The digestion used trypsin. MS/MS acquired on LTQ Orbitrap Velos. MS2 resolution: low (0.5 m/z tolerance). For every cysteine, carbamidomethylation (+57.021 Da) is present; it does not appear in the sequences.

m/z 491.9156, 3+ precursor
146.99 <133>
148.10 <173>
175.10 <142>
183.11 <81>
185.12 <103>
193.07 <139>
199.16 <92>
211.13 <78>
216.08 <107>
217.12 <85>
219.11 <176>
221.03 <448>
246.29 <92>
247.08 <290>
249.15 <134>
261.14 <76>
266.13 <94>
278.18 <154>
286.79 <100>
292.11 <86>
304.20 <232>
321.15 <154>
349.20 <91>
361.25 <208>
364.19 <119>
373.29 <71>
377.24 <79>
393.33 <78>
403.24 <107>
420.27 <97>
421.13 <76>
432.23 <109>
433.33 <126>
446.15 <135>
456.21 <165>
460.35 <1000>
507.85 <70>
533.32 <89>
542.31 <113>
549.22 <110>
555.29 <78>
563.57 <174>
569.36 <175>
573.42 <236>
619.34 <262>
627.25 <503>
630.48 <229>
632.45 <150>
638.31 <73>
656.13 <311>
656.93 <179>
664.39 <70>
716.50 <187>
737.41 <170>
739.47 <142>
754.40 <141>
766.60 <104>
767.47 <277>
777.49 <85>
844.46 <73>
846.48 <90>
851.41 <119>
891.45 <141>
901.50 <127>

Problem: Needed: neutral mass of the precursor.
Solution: M = (m/z − 1.00728) × 3 = 1472.725 Da.

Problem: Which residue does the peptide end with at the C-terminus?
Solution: Arginine, symbol R.

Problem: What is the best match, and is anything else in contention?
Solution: YGGAPHGGFGLGVER
Conf.: 99%
Competing matches: none found

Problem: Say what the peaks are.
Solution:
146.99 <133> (none)
148.10 <173> (none)
175.10 <142> (y(1))
183.11 <81> (none)
185.12 <103> (none)
193.07 <139> (none)
199.16 <92> (none)
211.13 <78> (none)
216.08 <107> (none)
217.12 <85> (none)
219.11 <176> (none)
221.03 <448> (b(2))
246.29 <92> (none)
247.08 <290> (none)
249.15 <134> (none)
261.14 <76> (b(3)-17)
266.13 <94> (none)
278.18 <154> (b(3))
286.79 <100> (none)
292.11 <86> (none)
304.20 <232> (y(2))
321.15 <154> (none)
349.20 <91> (b(4) or b(8)(2+))
361.25 <208> (none)
364.19 <119> (none)
373.29 <71> (none)
377.24 <79> (none)
393.33 <78> (none)
403.24 <107> (y(3))
420.27 <97> (none)
421.13 <76> (none)
432.23 <109> (none)
433.33 <126> (none)
446.15 <135> (y(9)(2+) or b(5))
456.21 <165> (none)
460.35 <1000> (y(4))
507.85 <70> (b(11)(2+))
533.32 <89> (none)
542.31 <113> (none)
549.22 <110> (none)
555.29 <78> (none)
563.57 <174> (y(11)(2+))
569.36 <175> (none)
573.42 <236> (y(5))
619.34 <262> (none)
627.25 <503> (y(13)(2+))
630.48 <229> (y(6))
632.45 <150> (none)
638.31 <73> (none)
656.13 <311> (y(14)(2+))
656.93 <179> (none)
664.39 <70> (none)
716.50 <187> (none)
737.41 <170> (none)
739.47 <142> (none)
754.40 <141> (none)
766.60 <104> (none)
767.47 <277> (none)
777.49 <85> (y(7))
844.46 <73> (b(9))
846.48 <90> (none)
851.41 <119> (none)
891.45 <141> (y(9))
901.50 <127> (b(10))

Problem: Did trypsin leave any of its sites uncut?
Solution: No site was missed.

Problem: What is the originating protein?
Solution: asparagine--tRNA ligase (LDBPK_342110, E9BR09), residues 850 to 864 (other genes whose proteins hold it: 3).